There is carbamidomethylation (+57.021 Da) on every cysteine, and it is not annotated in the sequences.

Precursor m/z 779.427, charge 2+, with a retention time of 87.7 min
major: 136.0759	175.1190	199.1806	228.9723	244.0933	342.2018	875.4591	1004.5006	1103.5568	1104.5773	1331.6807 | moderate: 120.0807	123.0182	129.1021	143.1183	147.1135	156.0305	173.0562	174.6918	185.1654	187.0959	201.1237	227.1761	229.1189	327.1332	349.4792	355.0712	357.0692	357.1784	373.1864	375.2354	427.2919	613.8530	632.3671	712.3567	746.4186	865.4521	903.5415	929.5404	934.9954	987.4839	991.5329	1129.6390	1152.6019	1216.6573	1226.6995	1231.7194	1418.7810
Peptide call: LLDLVEENSGLTVR (0.99)
PTMs: none | Monoisotopic mass: 1556.8410 Da | Share of listed intensity explained: 53%
Annotation: 342.2018 = b3, 1004.5006 = y9, 1103.5568 = y10, 199.1806 = a2, 875.4591 = y8, 175.1190 = y1, 244.0933 = int(EN), 1331.6807 = y12, 201.1237 = int(TV), 229.1189 = int(LD), 746.4186 = y7, 227.1761 = b2, 632.3671 = y6, 1216.6573 = y11, 987.4839 = y9-NH3, 375.2354 = y3

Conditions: Conditions of this sample: organism: Metallosphaera javensis; material: whole cells; treatment: none (host monoculture). The protease here was trypsin. Spectra from Orbitrap Exploris 480, fragmentation method HCD.